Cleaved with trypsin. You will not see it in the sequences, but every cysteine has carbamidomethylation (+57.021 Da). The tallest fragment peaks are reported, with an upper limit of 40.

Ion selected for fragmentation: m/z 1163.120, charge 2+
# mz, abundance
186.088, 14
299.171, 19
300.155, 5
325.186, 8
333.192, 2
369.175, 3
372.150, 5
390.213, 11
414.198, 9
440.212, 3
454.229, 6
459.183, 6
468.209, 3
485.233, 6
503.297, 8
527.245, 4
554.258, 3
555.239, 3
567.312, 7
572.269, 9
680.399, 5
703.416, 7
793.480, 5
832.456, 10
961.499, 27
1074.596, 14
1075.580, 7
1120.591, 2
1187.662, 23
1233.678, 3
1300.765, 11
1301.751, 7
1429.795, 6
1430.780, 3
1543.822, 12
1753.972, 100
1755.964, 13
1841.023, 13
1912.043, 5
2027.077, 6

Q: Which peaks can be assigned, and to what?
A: y2 at 333.192; y3 at 390.213; y4 at 503.297; y6 at 703.416; y7 at 832.456; y8 at 961.499; y9 at 1074.596; y10 at 1187.662; y11 at 1300.765; y12 at 1429.795; y13 at 1543.822; y15 at 1753.972; y16 at 1841.023; y17 at 1912.043; y18 at 2027.077; b2 at 186.088; b3 at 299.171; b4 at 414.198; b5 at 485.233; b6 at 572.269; b5-NH3 at 468.209; b6-H2O at 554.258; b6-NH3 at 555.239; internal ALD at 300.155; internal PIN at 325.186; internal PINE at 454.229; internal PINEI at 567.312; internal PINEIL at 680.399

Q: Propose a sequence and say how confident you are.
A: {"NALDASPINEILIEESLLGWK": "confident, 99%"}

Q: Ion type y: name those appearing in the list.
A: y2, y3, y4, y6, y7, y8, y9, y10, y11, y12, y13, y15, y16, y17 and y18.

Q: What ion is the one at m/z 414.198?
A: m/z 414.198 corresponds to b4, i.e. the first 4 residues (NALD), charge 1+.